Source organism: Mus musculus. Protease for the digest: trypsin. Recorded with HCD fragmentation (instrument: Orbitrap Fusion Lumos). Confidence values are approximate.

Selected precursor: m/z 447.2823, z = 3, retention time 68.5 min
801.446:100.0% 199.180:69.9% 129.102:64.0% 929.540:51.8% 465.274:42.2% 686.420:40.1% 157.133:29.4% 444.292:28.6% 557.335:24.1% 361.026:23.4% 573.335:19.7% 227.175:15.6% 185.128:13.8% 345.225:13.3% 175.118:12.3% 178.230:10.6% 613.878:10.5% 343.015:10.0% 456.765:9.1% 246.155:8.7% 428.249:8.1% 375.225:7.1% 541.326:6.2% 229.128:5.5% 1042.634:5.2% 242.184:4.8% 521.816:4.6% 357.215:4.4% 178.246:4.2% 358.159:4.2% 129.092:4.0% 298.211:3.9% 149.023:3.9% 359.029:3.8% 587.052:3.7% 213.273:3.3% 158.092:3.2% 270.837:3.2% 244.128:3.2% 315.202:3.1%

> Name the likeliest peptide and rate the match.
  IIAIKDLEVVAR: 0.99

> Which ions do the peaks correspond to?
y1 175.118 | y2 246.155 | y3 345.225 | y4 444.292 | y5 573.335 | y6 686.420 | y7 801.446 | y8 929.540 | y8^2+ 465.274 | y9 1042.634 | y9^2+ 521.816 | y10^2+ 557.335 | y11^2+ 613.878 | b2 227.175 | b3 298.211 | y1-17 158.092 | y2-17 229.128 | y8-17^2+ 456.765 | a2 199.180 | int IA-28 157.133 | int IA 185.128 | int IK 242.184 | int KD 244.128 | int IKD 357.215 | int DLE 358.159 | int AIKD 428.249